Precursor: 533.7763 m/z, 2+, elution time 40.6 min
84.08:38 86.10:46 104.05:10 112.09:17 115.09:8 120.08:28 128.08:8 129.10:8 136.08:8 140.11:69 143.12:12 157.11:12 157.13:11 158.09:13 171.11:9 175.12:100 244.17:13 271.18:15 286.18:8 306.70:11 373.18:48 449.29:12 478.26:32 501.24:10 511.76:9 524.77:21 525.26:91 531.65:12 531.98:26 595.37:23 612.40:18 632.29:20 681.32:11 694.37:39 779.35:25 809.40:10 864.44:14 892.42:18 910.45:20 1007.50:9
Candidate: RTDQMFLR
ID confidence: 99%
Molecular formula: C45H75N15O13S
Calculated mass: 1065.5389 Da
Mass error: -0.8 ppm
Backbone bonds with an ion: 7 of 7
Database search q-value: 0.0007
Taxon: Homo sapiens
Order not shown by the fragments: none
Annotated peaks: {"86.10": "imm L/I", "104.05": "imm M", "112.09": "imm R-NH3", "120.08": "imm F", "157.11": "y1-H2O", "158.09": "y1-NH3", "175.12": "y1", "271.18": "y2-NH3", "373.18": "b3", "501.24": "b4", "524.77": "prec-H2O++", "525.26": "prec-NH3++", "632.29": "b5", "694.37": "y5", "779.35": "b6", "809.40": "y6", "864.44": "a7", "892.42": "b7", "910.45": "y7"}

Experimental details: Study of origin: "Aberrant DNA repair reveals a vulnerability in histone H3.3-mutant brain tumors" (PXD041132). Sample source (organism): Homo sapiens. Recorded for this sample: strain: U2OS; material: cells (histone gel bands from total extract). Proteins were subjected to digestion with trypsin. Note that the data were acquired on Q Exactive HF with HCD fragmentation.